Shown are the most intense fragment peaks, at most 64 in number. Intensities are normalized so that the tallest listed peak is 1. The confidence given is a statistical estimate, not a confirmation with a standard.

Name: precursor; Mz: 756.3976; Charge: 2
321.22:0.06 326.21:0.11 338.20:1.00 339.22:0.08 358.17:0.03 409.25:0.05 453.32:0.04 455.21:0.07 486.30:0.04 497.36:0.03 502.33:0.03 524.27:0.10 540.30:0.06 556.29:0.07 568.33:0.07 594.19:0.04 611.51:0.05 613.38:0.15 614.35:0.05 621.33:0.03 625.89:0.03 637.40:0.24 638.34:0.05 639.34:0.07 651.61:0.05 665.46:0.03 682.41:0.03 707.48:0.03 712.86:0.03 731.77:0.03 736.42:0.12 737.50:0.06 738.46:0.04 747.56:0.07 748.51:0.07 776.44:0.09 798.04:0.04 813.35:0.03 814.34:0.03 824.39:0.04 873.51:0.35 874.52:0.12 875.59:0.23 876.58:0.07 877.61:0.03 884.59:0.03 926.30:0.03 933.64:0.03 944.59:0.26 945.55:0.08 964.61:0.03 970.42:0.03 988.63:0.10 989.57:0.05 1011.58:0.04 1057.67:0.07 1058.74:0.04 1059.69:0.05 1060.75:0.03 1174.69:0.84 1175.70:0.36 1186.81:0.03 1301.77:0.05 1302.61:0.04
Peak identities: 338.20 is y2 +YR; 453.32 is y3 +D; 524.27 is y4 +A; 637.40 is y5 +L; 736.42 is y6 +V; 873.51 is y7 +H; 944.59 is y8 +A; 1057.67 is y9 +L; 1186.81 is y10 +E; 1301.77 is y11 +D; 326.21 is b3 +PLD; 455.21 is b4 +E; 568.33 is b5 +L; 639.34 is b6 +A; 776.44 is b7 +H; 875.59 is b8 +V; 988.63 is b9 +L; 1059.69 is b10 +A; 1174.69 is b11 +D; 321.22 is y2-NH3; 621.33 is b6-H2O; 540.30 is a5; 747.56 is p-H2O(2+); 638.34 is y5 iso1; 737.50 is y6 iso1; 874.52 is y7 iso1; 876.58 is b8 iso1; 945.55 is y8 iso1; 989.57 is b9 iso1; 1058.74 is y9 iso1; 1060.75 is b10 iso1; 1175.70 is b11 iso1; 1302.61 is y11 iso1
Rank 1: PLDELAHVLADYR (0.99)
PTMs: none
Monoisotopic mass: 1510.7780 Da
Bond coverage: 10 of 12
Species: Cutibacterium granulosum
Measured neutral mass: 1510.781 Da
Peptide ends: one end was not made by the enzyme

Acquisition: Sample species: Cutibacterium granulosum DSM 20700. The digest was prepared with trypsin. Instrument: Orbitrap Fusion Lumos, CID. MS2 resolution: low (0.5 m/z tolerance).